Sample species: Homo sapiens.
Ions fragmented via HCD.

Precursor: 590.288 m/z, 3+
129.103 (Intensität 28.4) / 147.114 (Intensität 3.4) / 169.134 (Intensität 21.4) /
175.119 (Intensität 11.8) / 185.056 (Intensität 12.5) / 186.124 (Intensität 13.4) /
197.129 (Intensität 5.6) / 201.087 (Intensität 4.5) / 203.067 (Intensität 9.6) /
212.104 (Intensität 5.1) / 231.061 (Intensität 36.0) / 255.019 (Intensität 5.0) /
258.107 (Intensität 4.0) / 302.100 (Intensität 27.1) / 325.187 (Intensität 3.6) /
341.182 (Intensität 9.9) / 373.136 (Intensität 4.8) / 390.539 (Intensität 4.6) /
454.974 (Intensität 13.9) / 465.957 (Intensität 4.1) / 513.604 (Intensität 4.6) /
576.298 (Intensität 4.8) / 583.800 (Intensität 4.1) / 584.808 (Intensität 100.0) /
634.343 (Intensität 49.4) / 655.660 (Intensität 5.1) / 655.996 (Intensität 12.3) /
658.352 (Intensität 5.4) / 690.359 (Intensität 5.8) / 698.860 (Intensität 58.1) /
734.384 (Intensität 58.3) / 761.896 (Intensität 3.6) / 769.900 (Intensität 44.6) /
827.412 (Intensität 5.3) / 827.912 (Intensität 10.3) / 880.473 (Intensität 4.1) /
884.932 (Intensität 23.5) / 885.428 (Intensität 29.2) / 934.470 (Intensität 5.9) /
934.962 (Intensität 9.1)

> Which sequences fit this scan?
DDAAEVPQREPEKER
ID confidence: confident, 99%
Other candidates: none

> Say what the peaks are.
y9++: 584.808
y12++: 734.384
y11++: 698.860
y10++: 634.343
y13++: 769.900
b2+: 231.061
precursor++ isotope: 885.428
b3+: 302.100
precursor++: 884.932
internal-VP-CO: 169.134
y1+: 175.119
y14++ isotope: 827.912
a2+: 203.067
internal-VP: 197.129
y5+: 658.352
y14++: 827.412
b4+: 373.136
y9-NH3++: 576.298
y13+++: 513.604
internal-AE: 201.087
internal-DAA: 258.107
internal-VPQ: 325.187